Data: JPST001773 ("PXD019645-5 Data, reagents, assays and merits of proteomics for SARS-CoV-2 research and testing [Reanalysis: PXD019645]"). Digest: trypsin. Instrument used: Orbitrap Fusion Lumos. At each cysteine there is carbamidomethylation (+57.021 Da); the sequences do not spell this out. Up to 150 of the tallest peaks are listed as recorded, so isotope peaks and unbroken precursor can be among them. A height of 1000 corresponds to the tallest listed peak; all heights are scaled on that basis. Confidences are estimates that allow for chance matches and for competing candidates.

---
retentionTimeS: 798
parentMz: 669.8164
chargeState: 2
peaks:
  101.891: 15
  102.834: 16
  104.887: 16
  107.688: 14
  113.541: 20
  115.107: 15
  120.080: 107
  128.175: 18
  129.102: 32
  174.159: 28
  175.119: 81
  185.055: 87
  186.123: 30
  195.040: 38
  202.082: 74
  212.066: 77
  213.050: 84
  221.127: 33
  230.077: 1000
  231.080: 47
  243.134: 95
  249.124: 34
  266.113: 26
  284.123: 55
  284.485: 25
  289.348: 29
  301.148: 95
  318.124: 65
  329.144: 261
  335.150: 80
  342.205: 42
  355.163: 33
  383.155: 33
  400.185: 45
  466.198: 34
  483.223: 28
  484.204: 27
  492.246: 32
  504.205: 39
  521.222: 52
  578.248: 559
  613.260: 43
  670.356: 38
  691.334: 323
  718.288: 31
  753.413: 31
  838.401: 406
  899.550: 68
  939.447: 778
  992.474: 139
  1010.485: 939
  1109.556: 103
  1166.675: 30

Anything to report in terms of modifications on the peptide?
No modification to report.

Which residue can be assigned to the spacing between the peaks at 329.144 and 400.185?
The gap comes to 71.041. The residue that fits is alanine (A), residue mass 71.037.

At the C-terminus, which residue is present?
The residue is arginine (R).

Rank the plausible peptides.
DNVATFIGWCR [near certain, 99%]

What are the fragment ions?
175.119 (y1), 335.150 (y2), 578.248 (y4), 691.334 (y5), 838.401 (y6), 939.447 (y7), 1010.485 (y8), 1109.556 (y9), 230.077 (b2), 329.144 (b3), 400.185 (b4), 318.124 (y2-NH3), 504.205 (y3-NH3), 992.474 (y8-H2O), 212.066 (b2-H2O), 213.050 (b2-NH3), 383.155 (b4-NH3), 483.223 (b5-H2O), 484.204 (b5-NH3), 202.082 (a2), 301.148 (a3), 221.127 (internal-TF-CO), 249.124 (internal-TF), 120.080 (Imm-F), 231.080 (b2 M+1)

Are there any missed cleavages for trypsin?
There are none.

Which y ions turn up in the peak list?
y1, y2, y4, y5, y6, y7, y8 and y9.

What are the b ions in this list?
b2, b3 and b4.